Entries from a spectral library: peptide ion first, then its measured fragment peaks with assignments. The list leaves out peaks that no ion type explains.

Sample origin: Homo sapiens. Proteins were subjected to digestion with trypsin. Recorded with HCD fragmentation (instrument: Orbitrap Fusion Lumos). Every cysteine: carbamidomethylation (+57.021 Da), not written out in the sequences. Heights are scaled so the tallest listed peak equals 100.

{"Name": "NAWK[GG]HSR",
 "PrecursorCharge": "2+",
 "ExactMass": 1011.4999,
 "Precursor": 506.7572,
 "msms": [[159.091, 70, "immonium W"], [262.150, 64, "y2"], [399.205, 85, "y3"], [641.360, 100, "y4"], [827.424, 80, "y5"]]}
Confidence: 0.99